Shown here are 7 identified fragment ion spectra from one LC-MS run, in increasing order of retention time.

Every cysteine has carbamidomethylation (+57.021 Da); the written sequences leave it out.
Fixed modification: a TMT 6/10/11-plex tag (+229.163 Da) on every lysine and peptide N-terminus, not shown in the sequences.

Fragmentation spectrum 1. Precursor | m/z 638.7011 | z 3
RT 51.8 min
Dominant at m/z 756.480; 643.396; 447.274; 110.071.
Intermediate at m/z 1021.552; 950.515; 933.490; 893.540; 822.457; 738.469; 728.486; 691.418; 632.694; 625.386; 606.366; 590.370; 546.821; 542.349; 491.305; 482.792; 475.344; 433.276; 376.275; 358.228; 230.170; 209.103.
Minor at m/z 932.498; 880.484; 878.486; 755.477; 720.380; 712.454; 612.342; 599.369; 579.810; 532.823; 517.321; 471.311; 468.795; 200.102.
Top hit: QIATLHAQMTDVK
Estimated confidence: secure, 99%
Calculated monoisotopic mass: 1913.0810 Da | Precursor error: +0.2 ppm | Protein: Myosin-9 (MYH9, A0ABI7YXZ1) | Taxon: Felis catus | Precursor neutral mass: 1913.081 Da
Identified fragments: 376.275 [y1 +K]; 475.344 [y2 +V]; 590.370 [y3 +D]; 691.418 [y4 +T]; 822.457 [y5 +M]; 950.515 [y6 +Q]; 1021.552 [y7 +A]; 579.810 [y8++ +H]; 358.228 [b1 +Q]; 471.311 [b2 +I]; 542.349 [b3 +A]; 643.396 [b4 +T]; 756.480 [b5 +L]; 893.540 [b6 +H]; 447.274 [b6++]; 482.792 [b7++ +A]; 546.821 [b8++ +Q]; 612.342 [b9++ +M]; 720.380 [b11++ +TD]; 932.498 [y6-H2O]; 933.490 [y6-NH3]; 625.386 [b4-H2O]; 738.469 [b5-H2O]; 728.486 [a5]; 632.694 [p-H2O+++]; 200.102 [int(AQ)]; 209.103 [int(HA)]; 110.071 [imm H]; 230.170 [whole tag]

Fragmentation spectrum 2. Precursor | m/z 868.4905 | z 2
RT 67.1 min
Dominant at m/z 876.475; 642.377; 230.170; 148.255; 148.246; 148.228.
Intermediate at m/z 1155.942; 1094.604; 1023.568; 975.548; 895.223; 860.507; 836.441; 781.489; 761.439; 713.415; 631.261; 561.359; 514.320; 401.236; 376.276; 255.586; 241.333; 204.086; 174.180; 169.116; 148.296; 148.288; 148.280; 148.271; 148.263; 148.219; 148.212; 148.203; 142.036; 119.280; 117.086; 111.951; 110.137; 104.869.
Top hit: GNLQAYVAEGGAK
Estimated confidence: secure, 99%
Calculated monoisotopic mass: 1734.9670 Da | Precursor error: -0.3 ppm | Protein: Aldehyde dehydrogenase domain-containing protein (ALDH16A1, A0ABI7Z6V8) | Taxon: Felis catus | Precursor neutral mass: 1734.966 Da
Identified fragments: 376.276 [y1 +K]; 561.359 [y4 +GGA]; 761.439 [y6 +AE]; 860.507 [y7 +V]; 1023.568 [y8 +Y]; 1094.604 [y9 +A]; 401.236 [b2 +GN]; 514.320 [b3 +L]; 642.377 [b4 +Q]; 713.415 [b5 +A]; 876.475 [b6 +Y]; 975.548 [b7 +V]; 230.170 [whole tag]

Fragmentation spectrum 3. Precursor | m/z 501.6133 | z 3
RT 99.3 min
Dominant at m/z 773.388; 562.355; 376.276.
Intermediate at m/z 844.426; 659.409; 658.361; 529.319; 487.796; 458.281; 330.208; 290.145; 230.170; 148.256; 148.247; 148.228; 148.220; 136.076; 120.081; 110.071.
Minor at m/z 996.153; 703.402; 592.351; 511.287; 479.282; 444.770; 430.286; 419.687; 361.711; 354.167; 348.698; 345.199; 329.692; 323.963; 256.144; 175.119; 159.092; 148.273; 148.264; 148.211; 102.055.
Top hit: DLAEDAPWK
Estimated confidence: secure, 99%
Calculated monoisotopic mass: 1501.8182 Da | Precursor error: -0.1 ppm | Precursor neutral mass: 1501.818 Da
Identified fragments: 376.276 [y1 +K]; 562.355 [y2 +W]; 659.409 [y3 +P]; 330.208 [y3++]; 345.199 [b1 +D]; 458.281 [b2 +L]; 529.319 [b3 +A]; 658.361 [b4 +E]; 773.388 [b5 +D]; 844.426 [b6 +A]; 430.286 [a2]; 102.055 [imm E]; 159.092 [imm W]; 230.170 [whole tag]

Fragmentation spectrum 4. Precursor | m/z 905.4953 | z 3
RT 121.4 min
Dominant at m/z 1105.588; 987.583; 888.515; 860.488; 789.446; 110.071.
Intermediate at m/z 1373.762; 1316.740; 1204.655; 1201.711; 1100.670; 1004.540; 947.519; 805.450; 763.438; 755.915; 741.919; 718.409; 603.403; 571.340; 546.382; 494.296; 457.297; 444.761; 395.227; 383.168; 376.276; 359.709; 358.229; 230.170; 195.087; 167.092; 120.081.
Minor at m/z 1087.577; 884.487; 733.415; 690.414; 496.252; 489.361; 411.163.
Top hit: GAVNFAVVITDGHVTGSPCGGIK
Estimated confidence: secure, 99%
Calculated monoisotopic mass: 2713.4627 Da | Precursor error: +0.5 ppm | Protein: VWFA domain-containing protein (COL6A2, A0ABI8AFK9) | Taxon: Felis catus | Precursor neutral mass: 2713.464 Da
Identified fragments: 376.276 [y1 +K]; 489.361 [y2 +I]; 546.382 [y3 +G]; 603.403 [y4 +G]; 763.438 [y5 +C]; 860.488 [y6 +P]; 947.519 [y7 +S]; 1004.540 [y8 +G]; 1105.588 [y9 +T]; 1204.655 [y10 +V]; 358.229 [b2 +GA]; 457.297 [b3 +V]; 571.340 [b4 +N]; 718.409 [b5 +F]; 789.446 [b6 +A]; 888.515 [b7 +V]; 987.583 [b8 +V]; 1100.670 [b9 +I]; 1201.711 [b10 +T]; 1316.740 [b11 +D]; 1373.762 [b12 +G]; 755.915 [b13++ +H]; 805.450 [b14++ +V]; 884.487 [b16++ +TG]; 1087.577 [y9-H2O]; 690.414 [a5]; 167.092 [int(GH-CO)]; 195.087 [int(GH)]; 411.163 [int(TDGH)]; 110.071 [imm H]; 120.081 [imm F]; 230.170 [whole tag]

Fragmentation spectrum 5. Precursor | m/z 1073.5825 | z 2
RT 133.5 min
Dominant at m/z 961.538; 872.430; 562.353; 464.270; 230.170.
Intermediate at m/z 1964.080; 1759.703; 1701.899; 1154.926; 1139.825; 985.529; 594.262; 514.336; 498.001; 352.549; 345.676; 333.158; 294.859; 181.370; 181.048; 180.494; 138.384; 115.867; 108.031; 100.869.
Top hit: YAASSYLSLSPSQWK
Estimated confidence: probable, 90%
Calculated monoisotopic mass: 2145.1512 Da | Precursor error: -0.4 ppm | Protein: IgG lambda chain constant region (A0A291NH33) | Taxon: Felis catus | Precursor neutral mass: 2145.150 Da
Identified fragments: 562.353 [y2 +WK]; 961.538 [y6]; 464.270 [b2 +YA]; 872.430 [b6]; 985.529 [b7 +L]; 230.170 [whole tag]

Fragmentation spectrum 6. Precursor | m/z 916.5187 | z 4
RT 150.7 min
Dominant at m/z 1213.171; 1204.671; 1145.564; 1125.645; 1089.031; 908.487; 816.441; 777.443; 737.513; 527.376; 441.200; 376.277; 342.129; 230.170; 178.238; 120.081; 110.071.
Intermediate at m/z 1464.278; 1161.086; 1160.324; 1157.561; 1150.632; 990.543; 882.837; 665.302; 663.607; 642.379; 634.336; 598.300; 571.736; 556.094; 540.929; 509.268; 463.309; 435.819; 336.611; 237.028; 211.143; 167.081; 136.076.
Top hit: IALPLPNFSSLNLRETNLDSLPLVDTHSK
Estimated confidence: probable, 90%
Calculated monoisotopic mass: 3662.0449 Da | Precursor error: +0.2 ppm | Protein: Vimentin (VIM, A0ABI7YXG4) | Taxon: Felis catus | Precursor neutral mass: 3662.046 Da
Identified fragments: 376.277 [y1 +K]; 463.309 [y2 +S]; 816.441 [y5 +DTH]; 1125.645 [y8 +PLV]; 777.443 [y12++]; 527.376 [b3 +IAL]; 737.513 [b5 +PL]; 1213.171 [b20++]; 110.071 [imm H]; 120.081 [imm F]; 230.170 [whole tag]

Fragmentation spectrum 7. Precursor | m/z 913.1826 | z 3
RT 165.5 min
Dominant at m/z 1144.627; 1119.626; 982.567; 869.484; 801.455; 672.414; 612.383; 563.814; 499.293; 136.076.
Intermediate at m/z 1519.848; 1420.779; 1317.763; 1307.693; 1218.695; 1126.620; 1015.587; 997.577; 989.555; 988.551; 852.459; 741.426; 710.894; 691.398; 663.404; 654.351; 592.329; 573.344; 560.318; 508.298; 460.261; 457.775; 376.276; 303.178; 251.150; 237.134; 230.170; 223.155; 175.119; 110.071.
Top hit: TELVELTEYLVVHLQEPLVAGR
Estimated confidence: secure, 99%
Calculated monoisotopic mass: 2736.5265 Da | Precursor error: -0.2 ppm | Protein: Aminopeptidase N (ANPEP, P79171) | Taxon: Felis catus | Precursor neutral mass: 2736.526 Da
Identified fragments: 175.119 [y1 +R]; 303.178 [y3 +AG]; 612.383 [y6 +PLV]; 741.426 [y7 +E]; 869.484 [y8 +Q]; 982.567 [y9 +L]; 1119.626 [y10 +H]; 560.318 [y10++]; 1218.695 [y11 +V]; 1317.763 [y12 +V]; 460.261 [b2 +TE]; 573.344 [b3 +L]; 672.414 [b4 +V]; 801.455 [b5 +E]; 1015.587 [b7 +LT]; 1144.627 [b8 +E]; 1307.693 [b9 +Y]; 1420.779 [b10 +L]; 1519.848 [b11 +V]; 852.459 [y8-NH3]; 997.577 [b7-H2O]; 1126.620 [b8-H2O]; 223.155 [int(HL-CO)]; 237.134 [int(VH)]; 251.150 [int(HL)]; 110.071 [imm H]; 136.076 [imm Y]; 230.170 [whole tag]

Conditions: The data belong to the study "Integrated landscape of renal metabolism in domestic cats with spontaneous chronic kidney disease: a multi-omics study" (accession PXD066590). The origin of the sample is Felis catus. The study profiles metabolic reprogramming in the kidneys of domestic cats with spontaneous chronic kidney disease, comparing healthy controls, early-stage (IRIS 1/2) and late-stage (IRIS 3/4) CKD. Renal cortex and medulla proteomes were measured with TMT 6-plex multiplexing, with pooled reference channels in every set, alongside serum metabolomics and tissue RNA-seq. Sample conditions: material: kidney medulla. The proteins had been digested by trypsin. Recorded on Orbitrap Fusion Lumos.